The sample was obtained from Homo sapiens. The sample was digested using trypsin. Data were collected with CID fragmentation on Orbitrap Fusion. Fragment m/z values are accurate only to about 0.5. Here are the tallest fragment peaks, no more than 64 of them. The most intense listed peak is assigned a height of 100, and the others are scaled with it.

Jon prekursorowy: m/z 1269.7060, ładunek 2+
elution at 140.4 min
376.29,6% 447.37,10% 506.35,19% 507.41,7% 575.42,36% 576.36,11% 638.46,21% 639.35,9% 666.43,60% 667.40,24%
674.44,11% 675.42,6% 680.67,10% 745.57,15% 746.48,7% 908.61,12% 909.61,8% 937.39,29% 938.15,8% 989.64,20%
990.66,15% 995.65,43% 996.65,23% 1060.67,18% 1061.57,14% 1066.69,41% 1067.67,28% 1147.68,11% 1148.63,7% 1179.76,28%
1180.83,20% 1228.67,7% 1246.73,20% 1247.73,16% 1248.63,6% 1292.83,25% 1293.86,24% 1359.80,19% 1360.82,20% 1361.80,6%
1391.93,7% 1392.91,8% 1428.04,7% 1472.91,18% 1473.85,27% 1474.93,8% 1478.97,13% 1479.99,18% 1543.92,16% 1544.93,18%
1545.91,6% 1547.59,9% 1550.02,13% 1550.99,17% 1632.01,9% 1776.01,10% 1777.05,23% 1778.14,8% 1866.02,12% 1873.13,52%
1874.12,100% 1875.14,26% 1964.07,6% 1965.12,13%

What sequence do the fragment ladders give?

Precursor (2+) at m/z 1269.7060: neutral mass 2537.397 Da.

Reading from the C-terminal end, the y series starts at water plus a proton (19.018):
y1 376.29: +357.27 = K(+229.16)
y2 447.37: +71.08 = A
y3 575.42: +128.05 = Q
y4 674.44: +99.02 = V
y5 745.57: +71.13 = A
y6 908.61: +163.04 = Y
y7 995.65: +87.04 = S
y8 1066.69: +71.04 = A
y9 1179.76: +113.07 = L/I
y10 1292.83: +113.07 = L/I
y11 1391.93: +99.10 = V
y12 1478.97: +87.04 = S
y13 1550.02: +71.05 = A
y 1873.13: +323.11 = a gap, perhaps C(+57.02) + Y, or H + W
From the end of the y ladder to the whole peptide (MH+): 665.27 = a stretch that the mass alone does not identify

Series: b; read from: N-terminus; start: a proton (1.007):
b2 506.35: +505.34 = a gap, perhaps E + F, or E + M(+15.99), or L/I + Y, after taking off the terminal +229.16
b3 666.43: +160.08 = C(+57.02)
b 989.64: +323.21 = a gap, perhaps C(+57.02) + Y, or H + W
b 1060.67: +71.03 = A
b 1147.68: +87.01 = S
b 1246.73: +99.05 = V
b 1359.80: +113.07 = L/I
b 1472.91: +113.11 = L/I
b 1543.92: +71.01 = A
b 1964.07: +420.15 = a stretch that the mass alone does not identify
From the last b ion up to MH+ less water: 556.32 = a stretch that the mass alone does not identify

That gives [505.34]C[Carbamidomethyl][323.21]ASVLLASYAVQAK[TMT6plex]; these steps do not settle the rest. I and L are not distinguished.

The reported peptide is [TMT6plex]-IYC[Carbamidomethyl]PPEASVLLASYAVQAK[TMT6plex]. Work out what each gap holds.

Gap 505.34 -> [TMT6plex]-IY (505.310)
Gap 323.21 -> PPE (323.148)
Its calculated mass is 2537.397 Da, and the precursor gives 2537.397.

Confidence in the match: very strong, 99%
Fragment annotation: 376.29 -> y1, 447.37 -> y2, 506.35 -> b2, 507.41 -> b2 M+1, 575.42 -> y3, 576.36 -> y3 M+1, 638.46 -> a3, 666.43 -> b3, 667.40 -> b3 M+1, 674.44 -> y4, 675.42 -> y4 M+1, 745.57 -> y5, 908.61 -> y6, 909.61 -> y6 M+1, 937.39 -> y16 2+, 989.64 -> b6, 990.66 -> b6 M+1, 995.65 -> y7, 996.65 -> y7 M+1, 1060.67 -> b7, 1061.57 -> b7 M+1, 1066.69 -> y8, 1067.67 -> y8 M+1, 1147.68 -> b8, 1148.63 -> b8 M+1, 1179.76 -> y9, 1180.83 -> y9 M+1, 1228.67 -> b9-H2O, 1246.73 -> b9, 1247.73 -> b9 M+1, 1292.83 -> y10, 1293.86 -> y10 M+1, 1359.80 -> b10, 1360.82 -> b10 M+1, 1391.93 -> y11, 1472.91 -> b11, 1478.97 -> y12, 1543.92 -> b12, 1544.93 -> b12 M+1, 1550.02 -> y13, 1776.01 -> y15 or b14-H2O, 1873.13 -> y16, 1964.07 -> b16